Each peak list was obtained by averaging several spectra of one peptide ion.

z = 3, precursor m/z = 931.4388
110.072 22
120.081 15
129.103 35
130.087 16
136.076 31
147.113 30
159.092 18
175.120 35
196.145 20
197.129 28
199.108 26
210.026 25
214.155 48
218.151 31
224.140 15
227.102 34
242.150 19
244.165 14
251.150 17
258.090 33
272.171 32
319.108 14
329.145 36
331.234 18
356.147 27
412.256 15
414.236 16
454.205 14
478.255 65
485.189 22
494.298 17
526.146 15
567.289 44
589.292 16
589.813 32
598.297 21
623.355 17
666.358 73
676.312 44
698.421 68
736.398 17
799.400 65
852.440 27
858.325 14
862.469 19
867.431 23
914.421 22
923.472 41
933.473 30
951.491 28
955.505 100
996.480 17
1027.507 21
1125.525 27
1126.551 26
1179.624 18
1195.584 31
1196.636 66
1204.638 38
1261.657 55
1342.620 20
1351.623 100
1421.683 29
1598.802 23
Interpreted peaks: 147.113 is y1, 218.151 is y2, 331.234 is y3, 494.298 is y4, 736.398 is y6, 867.431 is y7, 996.480 is y8, 1125.525 is y9, 1351.623 is y11, 676.312 is y11^2, 454.205 is b4, 567.289 is b5, 666.358 is b6, 852.440 is b7, 923.472 is b8, 1195.584 is b12, 598.297 is b12^2, 1342.620 is b13, 129.103 is y1-H2O, 130.087 is y1-NH3, 589.292 is b12-H2O^2, 319.108 is GGGM(ox) internal, 356.147 is PEE internal, 485.189 is PEEE internal, 110.072 is immonium H, 136.076 is immonium Y, 159.092 is immonium W
Possible peptides: {"NTTHLVWATGGGM(ox)VPEEEMNQYLAK": 0.99}
Modifications: oxidation on M13
Calculated mass: 2791.2946 Da
Taxon: Escherichia coli

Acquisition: Derived from Escherichia coli. Precursor fragmentation: HCD.